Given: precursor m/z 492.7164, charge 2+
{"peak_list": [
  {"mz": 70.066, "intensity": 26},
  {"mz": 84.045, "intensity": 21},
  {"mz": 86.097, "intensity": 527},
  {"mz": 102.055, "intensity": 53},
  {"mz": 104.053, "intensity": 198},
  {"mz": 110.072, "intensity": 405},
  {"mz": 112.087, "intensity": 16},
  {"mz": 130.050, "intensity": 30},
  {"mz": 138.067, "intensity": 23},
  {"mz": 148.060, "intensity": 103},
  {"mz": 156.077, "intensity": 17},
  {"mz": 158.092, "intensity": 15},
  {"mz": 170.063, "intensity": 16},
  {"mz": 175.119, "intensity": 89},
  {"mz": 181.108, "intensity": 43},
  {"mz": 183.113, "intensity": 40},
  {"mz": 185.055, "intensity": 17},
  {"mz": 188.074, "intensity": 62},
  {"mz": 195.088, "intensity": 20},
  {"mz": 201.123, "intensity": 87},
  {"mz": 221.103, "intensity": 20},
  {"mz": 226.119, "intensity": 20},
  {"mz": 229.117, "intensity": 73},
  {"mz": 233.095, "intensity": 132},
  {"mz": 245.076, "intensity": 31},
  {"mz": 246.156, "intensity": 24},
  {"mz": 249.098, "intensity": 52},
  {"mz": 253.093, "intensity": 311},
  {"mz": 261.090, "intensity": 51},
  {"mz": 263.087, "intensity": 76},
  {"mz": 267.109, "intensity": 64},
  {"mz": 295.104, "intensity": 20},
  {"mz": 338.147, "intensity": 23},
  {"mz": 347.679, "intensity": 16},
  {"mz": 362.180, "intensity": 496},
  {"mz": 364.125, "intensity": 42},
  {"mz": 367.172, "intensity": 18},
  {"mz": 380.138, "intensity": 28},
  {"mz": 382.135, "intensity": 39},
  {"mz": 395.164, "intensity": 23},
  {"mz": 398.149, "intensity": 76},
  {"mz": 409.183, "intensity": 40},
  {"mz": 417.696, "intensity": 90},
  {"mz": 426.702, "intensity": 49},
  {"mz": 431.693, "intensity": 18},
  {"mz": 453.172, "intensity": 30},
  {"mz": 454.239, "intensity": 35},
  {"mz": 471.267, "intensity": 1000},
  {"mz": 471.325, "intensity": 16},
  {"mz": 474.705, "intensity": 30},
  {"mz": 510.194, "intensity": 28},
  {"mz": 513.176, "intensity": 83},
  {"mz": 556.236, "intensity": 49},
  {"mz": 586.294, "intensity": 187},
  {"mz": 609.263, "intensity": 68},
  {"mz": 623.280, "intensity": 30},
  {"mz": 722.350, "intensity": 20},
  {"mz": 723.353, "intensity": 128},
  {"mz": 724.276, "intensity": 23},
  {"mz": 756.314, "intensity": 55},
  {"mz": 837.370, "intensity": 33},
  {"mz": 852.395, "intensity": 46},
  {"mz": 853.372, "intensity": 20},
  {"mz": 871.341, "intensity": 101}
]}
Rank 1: LDAEHGVDE
Est. probability: 0.99
Modified residues: none
Chemical formula: C40H61N11O18
Precursor error: -1.4 ppm
Share of listed intensity explained: 32%
Source protein: Sodium symporter small subunit domain-containing protein (Pden_4551, A1BAS0)
Position in protein: 77-85
Stretches of unproven order: A3-E4, H5-G6
What each peak is:
148.06: y1
263.09: y2
556.24: y5
756.31: y7
871.34: y8
229.12: b2
623.28: b6
722.35: b7
837.37: b8
130.05: y1-H2O
245.08: y2-H2O
201.12: a2
338.15: internal AEH
395.16: internal AEHG
409.18: internal HGVD
453.17: internal DAEH
84.05: imm E-H2O
86.10: imm L/I
102.06: imm E
110.07: imm H

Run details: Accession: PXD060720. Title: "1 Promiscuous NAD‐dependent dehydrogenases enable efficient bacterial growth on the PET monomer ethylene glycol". Derived from Paracoccus denitrificans SD1. The sample: material: cells. The protease used was trypsin. The fragmentation method was HCD, and the measurements were made on Orbitrap Exploris 480.